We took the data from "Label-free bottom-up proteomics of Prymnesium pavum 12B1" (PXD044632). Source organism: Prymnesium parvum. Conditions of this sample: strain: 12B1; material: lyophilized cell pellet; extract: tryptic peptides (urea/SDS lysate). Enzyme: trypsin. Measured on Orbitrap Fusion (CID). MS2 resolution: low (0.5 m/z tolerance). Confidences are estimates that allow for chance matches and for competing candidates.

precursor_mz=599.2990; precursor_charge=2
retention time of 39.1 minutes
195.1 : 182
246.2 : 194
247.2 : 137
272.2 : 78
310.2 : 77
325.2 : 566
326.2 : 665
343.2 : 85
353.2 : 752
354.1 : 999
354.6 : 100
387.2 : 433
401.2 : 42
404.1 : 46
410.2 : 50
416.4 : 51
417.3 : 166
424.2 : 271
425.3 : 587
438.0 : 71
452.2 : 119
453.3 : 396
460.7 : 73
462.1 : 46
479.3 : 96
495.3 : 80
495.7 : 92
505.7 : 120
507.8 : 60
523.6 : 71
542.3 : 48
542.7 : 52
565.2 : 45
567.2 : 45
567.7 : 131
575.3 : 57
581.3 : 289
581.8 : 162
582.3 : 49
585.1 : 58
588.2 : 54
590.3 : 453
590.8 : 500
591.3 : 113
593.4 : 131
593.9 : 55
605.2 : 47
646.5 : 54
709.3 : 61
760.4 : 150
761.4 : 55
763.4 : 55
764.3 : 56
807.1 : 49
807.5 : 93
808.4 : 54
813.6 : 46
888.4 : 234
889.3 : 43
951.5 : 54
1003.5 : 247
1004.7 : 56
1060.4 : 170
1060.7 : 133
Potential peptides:
1. HGDGANALSSLR (confidence 99%)
PTMs: none
Formula: C48H80N18O18
Monoisotopic mass: 1196.5898 Da
Error: -5.3 ppm
Backbone bonds with an ion: 8 of 11
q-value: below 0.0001
Organism: Prymnesium parvum
Residues the ladder does not order: S9-R12
Annotation:
590.3	precursor-H2O^2+
1003.5	y(10)
888.4	y(9)
195.1	b(2)
1060.4	y(11)
760.4	y(7)
310.2	b(3)
575.3	y(5)
1004.7	y(10) 13C
761.4	y(7) 13C
646.5	y(6)
416.4	y(8)^2+
410.2	a(5)
605.2	b(7)-H2O
813.6	y(8)-H2O
462.1	y(4)
889.3	y(9) 13C